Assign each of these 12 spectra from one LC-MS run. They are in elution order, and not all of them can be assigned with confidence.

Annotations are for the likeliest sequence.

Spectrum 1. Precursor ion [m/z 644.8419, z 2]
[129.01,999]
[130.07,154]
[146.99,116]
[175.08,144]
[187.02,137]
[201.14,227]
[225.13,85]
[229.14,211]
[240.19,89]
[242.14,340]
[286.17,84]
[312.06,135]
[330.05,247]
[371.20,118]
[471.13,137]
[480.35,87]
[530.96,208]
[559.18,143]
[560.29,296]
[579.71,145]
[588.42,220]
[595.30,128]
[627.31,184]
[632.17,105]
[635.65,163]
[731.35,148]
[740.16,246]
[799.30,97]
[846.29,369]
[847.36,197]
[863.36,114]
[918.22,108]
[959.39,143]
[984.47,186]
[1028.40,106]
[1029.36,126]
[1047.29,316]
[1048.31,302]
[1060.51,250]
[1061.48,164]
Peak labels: y1 +R 175.08, y5 632.17, y6 +V 731.35, y7 +D 846.29, y8 +I 959.39, y8++ 480.35, y9 +T 1060.51, y9++ 530.96, y10++ +E 595.30, b2 +VE 229.14, b3 +T 330.05, y2-NH3 286.17, b3-H2O 312.06, a2 201.14, precursor-H2O++ 635.65, y7 isotope 847.36, y9 isotope 1061.48
Proposed sequence: VETIDVEEAKR (very strong, 98%)
Formula: C54H93N15O21; Monoisotopic mass: 1287.6670 Da; Measured neutral mass: 1287.669 Da

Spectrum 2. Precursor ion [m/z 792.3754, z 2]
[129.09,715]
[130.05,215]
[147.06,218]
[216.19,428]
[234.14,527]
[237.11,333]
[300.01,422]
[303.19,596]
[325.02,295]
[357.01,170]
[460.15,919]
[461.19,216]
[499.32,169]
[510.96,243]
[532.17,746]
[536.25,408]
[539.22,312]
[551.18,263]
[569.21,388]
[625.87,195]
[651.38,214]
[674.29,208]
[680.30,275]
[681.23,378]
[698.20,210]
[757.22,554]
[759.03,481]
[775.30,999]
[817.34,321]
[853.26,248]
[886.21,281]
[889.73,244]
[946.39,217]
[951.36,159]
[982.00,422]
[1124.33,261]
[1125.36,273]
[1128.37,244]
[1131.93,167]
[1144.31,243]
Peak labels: y1 +K 147.06, y2 +S 234.14, y4 +PE 460.15, y7 +PAE 757.22, y8 +E 886.21, y10 +LE 1128.37, b5 569.21, b6 +E 698.20, b10 1124.33, y9-H2O++ 499.32, b5-H2O 551.18, b6-H2O 680.30, b6-NH3 681.23, a3 300.01, y4 isotope 461.19
Proposed sequence: (-17.03)-QESKLEEPAEPESK (very strong, 98%)
Formula: C67H106N16O28; Monoisotopic mass: 1582.7362 Da; Measured neutral mass: 1582.736 Da

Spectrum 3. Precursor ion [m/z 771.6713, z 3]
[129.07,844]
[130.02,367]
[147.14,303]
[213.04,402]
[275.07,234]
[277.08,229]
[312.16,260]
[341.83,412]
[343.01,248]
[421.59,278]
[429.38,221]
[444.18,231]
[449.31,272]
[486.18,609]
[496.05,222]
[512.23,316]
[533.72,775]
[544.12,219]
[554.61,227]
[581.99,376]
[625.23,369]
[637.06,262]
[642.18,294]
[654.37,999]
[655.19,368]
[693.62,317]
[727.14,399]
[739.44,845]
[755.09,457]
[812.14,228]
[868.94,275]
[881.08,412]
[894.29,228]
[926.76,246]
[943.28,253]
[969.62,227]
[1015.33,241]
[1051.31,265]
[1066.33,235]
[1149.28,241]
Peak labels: no assignments
Proposed sequence: unknown
Measured neutral mass: 2311.992 Da

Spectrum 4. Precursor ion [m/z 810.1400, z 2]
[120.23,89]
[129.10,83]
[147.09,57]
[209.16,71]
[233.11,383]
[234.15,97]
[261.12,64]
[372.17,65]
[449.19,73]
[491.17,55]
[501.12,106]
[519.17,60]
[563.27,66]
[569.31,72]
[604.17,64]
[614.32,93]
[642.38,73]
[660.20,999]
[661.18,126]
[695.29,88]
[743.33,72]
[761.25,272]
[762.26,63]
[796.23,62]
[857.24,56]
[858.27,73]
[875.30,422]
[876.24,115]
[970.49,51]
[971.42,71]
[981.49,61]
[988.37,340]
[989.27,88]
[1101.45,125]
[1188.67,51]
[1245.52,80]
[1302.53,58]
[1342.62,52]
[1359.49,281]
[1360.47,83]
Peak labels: no assignments
Proposed sequence: no reliable match
Measured neutral mass: 1618.265 Da

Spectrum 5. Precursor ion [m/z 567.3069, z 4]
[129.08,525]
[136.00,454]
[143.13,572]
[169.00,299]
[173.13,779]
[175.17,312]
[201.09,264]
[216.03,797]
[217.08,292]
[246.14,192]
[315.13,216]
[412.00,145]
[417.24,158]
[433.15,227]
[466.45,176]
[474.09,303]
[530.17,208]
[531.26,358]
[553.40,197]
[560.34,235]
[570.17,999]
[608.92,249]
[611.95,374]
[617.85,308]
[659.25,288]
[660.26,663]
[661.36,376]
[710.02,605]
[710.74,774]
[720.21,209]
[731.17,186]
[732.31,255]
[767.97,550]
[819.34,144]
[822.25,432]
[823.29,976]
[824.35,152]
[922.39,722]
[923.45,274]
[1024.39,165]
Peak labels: no assignments
Proposed sequence: no reliable match
Measured neutral mass: 2265.198 Da

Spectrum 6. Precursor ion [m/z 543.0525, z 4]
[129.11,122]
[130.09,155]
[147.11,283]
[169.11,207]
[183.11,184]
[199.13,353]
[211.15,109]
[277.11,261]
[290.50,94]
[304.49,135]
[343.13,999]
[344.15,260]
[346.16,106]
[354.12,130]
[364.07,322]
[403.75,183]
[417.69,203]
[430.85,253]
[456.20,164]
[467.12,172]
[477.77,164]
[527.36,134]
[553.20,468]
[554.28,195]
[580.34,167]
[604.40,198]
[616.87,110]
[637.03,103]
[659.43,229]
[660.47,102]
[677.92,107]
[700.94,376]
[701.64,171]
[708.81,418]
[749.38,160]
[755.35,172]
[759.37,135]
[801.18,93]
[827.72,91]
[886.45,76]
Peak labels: y1 +K 147.11, y12++ 708.81, y13++ +T 759.37, b9++ 527.36, b12++ +YLA 700.94, b13++ +P 749.38, y1-H2O 129.11, y1-NH3 130.09
Proposed sequence: FRLHVTALDYLAPYAKYK (moderate, 80%)
Measured neutral mass: 2168.181 Da

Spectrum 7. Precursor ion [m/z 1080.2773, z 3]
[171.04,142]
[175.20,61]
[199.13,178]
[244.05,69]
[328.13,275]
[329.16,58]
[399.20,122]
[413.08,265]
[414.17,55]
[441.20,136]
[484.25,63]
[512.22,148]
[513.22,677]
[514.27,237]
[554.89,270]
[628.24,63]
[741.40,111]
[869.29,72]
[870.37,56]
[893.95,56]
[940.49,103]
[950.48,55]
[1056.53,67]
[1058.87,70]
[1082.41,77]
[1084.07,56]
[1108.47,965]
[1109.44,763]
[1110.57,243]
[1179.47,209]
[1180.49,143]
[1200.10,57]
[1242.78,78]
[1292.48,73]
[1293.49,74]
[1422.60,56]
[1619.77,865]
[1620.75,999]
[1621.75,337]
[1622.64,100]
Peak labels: no assignments
Proposed sequence: no reliable match
Measured neutral mass: 3237.810 Da

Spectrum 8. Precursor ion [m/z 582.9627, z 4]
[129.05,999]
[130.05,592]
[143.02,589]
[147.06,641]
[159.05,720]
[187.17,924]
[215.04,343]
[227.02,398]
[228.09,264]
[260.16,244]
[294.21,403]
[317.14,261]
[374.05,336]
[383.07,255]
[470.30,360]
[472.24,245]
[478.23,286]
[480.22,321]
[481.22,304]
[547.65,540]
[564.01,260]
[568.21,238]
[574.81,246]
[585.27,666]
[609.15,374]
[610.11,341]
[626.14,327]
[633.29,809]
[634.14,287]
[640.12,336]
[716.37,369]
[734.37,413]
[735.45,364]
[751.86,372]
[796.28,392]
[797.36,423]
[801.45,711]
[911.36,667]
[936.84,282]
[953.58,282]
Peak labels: no assignments
Proposed sequence: no reliable match
Measured neutral mass: 2327.822 Da

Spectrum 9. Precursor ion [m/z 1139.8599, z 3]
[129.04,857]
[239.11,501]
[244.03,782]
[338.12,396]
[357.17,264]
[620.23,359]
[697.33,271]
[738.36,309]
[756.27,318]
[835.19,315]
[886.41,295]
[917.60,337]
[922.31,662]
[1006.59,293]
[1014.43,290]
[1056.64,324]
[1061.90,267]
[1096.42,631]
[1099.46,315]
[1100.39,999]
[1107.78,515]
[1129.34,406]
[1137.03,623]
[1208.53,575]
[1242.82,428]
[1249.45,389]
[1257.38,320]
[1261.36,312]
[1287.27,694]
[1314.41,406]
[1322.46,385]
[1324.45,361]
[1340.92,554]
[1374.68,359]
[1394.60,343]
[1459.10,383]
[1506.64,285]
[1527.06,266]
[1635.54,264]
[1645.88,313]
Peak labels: no assignments
Proposed sequence: no confident match
Measured neutral mass: 3416.558 Da

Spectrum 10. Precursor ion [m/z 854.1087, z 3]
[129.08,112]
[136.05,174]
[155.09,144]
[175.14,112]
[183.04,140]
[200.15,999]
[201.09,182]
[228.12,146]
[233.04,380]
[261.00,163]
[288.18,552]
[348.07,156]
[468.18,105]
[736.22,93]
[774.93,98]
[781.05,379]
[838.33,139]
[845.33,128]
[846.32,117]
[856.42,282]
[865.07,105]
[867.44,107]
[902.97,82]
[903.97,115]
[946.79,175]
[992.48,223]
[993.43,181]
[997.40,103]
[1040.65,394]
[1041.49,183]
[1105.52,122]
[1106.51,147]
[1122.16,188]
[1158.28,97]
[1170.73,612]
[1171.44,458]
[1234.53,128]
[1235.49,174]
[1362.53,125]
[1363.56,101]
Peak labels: no assignments
Proposed sequence: no peptide assigned
Measured neutral mass: 2559.304 Da

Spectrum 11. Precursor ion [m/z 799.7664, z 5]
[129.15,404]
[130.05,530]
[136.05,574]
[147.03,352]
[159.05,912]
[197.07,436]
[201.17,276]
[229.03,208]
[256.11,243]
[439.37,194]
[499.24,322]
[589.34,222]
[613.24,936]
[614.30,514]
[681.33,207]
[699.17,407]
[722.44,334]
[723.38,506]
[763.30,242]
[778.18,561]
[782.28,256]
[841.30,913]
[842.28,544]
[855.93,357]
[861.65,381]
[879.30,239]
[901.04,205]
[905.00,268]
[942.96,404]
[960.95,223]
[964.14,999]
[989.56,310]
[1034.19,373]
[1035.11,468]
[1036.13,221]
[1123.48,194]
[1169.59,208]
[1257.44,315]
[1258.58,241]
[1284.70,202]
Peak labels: y1 +K 147.03, y5 681.33, y10 1257.44, y14++ 901.04, y17++ +PGL 1034.19, y24+++ 960.95, b2 +RV 256.11, b4 +EN 499.24, b5 +N 613.24, b7 +LD 841.30, b16++ 964.14, y1-NH3 130.05, imm. Y 136.05, imm. W 159.05, b7 isotope 842.28, y10 isotope 1258.58
Proposed sequence: RVENNLDWSLMCPHECPGLEEVWGDKFEELYEK (strong, 90%)
Formula: C177H260N44O56S3; Monoisotopic mass: 3993.8012 Da; Measured neutral mass: 3993.796 Da

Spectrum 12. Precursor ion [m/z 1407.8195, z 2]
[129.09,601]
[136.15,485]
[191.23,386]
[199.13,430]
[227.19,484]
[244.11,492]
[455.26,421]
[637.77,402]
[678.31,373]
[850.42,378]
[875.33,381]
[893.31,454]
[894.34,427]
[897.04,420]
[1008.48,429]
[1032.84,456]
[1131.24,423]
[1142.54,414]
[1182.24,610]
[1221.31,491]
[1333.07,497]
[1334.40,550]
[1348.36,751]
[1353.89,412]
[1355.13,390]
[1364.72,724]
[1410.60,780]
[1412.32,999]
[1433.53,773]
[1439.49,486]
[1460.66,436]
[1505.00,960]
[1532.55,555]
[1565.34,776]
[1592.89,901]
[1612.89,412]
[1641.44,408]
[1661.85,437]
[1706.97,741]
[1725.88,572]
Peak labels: no assignments
Proposed sequence: unidentified
Measured neutral mass: 2813.624 Da

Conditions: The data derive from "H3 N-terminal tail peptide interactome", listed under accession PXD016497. The sample was taken from Xenopus laevis. Streptavidin beads carrying biotinylated H3.3 tail peptides incubated with interphase or mitotic egg extracts, washed, on-bead trypsin/LysC digestion, C18 StageTip desalting; RSLCnano nanoLC coupled to an Orbitrap Fusion Tribrid; Sequest HF search (Proteome Discoverer). Conditions of this sample: material: egg extract; extract: biotinylated H3.3 N-terminal tail peptide pull-down, streptavidin beads. Proteins were cut into peptides with trypsin. Fragmentation by HCD. Fragment tolerance: 0.5 m/z.